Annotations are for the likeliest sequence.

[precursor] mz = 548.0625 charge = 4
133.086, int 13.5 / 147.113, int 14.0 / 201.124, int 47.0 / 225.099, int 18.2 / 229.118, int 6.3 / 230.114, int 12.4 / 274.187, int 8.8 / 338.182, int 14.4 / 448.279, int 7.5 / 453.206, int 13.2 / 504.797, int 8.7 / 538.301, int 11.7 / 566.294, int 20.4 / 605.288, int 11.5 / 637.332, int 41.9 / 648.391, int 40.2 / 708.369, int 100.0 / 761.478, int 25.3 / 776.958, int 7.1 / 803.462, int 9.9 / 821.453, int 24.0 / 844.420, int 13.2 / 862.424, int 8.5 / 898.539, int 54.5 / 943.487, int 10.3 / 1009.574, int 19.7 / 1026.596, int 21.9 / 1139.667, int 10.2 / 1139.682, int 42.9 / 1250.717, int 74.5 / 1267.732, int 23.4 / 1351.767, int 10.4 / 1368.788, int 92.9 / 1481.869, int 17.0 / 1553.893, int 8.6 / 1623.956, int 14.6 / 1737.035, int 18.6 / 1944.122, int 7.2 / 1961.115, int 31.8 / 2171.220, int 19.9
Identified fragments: b7 at 708.369, y12 at 1368.788, y11-NH3 at 1250.717, y8 at 898.539, a2 at 201.124, y10 at 1139.682, b6 at 637.332, y6 at 648.391, y18 at 1961.115, y7 at 761.478, b8 at 821.453, y11 at 1267.732, y9 at 1026.596, b5 at 566.294, y9-NH3 at 1009.574, y16 at 1737.035, internal SH at 225.099, y13 at 1481.869, y15 at 1623.956, internal LSH at 338.182, y1 at 147.113, b4 at 453.206, internal TQ at 230.114, a5 at 538.301, y12-NH3 at 1351.767, y15-H2O 2+ at 803.462, y9-H2O 2+ at 504.797, y4 at 448.279, y14 2+ at 776.958, b2 at 229.118
Ranking:
#1 DLSHLAALTQLQHLSLTSIK (99%)
Elemental formula: C97H165N27O30
Precursor mass error: -0.3 ppm
Matched intensity: 88%
Protein match: Uncharacterized protein LOC113493908 (LOC113493908, A0A7E5VHR1)
Residues: 706-725
Precursor neutral mass: 2188.221 Da

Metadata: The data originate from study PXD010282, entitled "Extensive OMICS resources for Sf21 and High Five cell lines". The study covers Spodoptera frugiperda and Trichoplusia ni. Digest: trypsin. Fragment peaks have been charge-reduced to 1+ wherever their charge could be determined.